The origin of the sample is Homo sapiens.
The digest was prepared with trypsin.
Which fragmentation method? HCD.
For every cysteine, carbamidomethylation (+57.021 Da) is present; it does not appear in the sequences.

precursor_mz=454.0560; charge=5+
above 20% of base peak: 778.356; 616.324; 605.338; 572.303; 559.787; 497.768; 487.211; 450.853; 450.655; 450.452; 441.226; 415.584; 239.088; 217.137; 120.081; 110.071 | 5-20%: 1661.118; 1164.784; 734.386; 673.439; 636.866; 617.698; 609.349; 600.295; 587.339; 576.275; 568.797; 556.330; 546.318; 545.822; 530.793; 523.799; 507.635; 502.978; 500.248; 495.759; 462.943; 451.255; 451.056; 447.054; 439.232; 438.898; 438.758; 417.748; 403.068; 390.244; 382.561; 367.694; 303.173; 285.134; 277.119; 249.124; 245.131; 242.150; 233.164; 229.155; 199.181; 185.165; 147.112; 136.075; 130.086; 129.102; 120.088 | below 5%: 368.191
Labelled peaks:
- y1, 147.112
- y3, 390.244
- y6, 605.338
- y6++, 303.173
- y7, 734.386
- y7++, 367.694
- y8++, 441.226
- y9++, 497.768
- y15+++, 556.330
- y17+++, 617.698
- b2, 285.134
- b4, 487.211
- b5, 600.295
- b9++, 530.793
- b10++, 587.339
- b11++, 636.866
- y1-H2O, 129.102
- y1-NH3, 130.086
- a5, 572.303
- precursor-H2O^5, 450.452
- precursor-NH3^5, 450.655
- FE-CO internal, 249.124
- FE internal, 277.119
- Imm-H, 110.071
- Imm-F, 120.081
- precursor-NH3^5 isotope, 450.853
- precursor-NH3^5 2nd isotope, 451.056
- precursor-NH3^5 3rd isotope, 451.255
Interpretation: HFMAIFKGKLVIFEGGTSRK (high)
Formula: C106H168N28O25S
Calculated monoisotopic mass: 2265.2456 Da
Precursor mass error: -0.9 ppm
Share of listed intensity explained: 58%
Cleavages seen: 12 of 19
Taxon: Homo sapiens
Precursor neutral mass: 2265.244 Da
Order taken from the database: H1-F2, F6-K9, G15-T17, S18-R19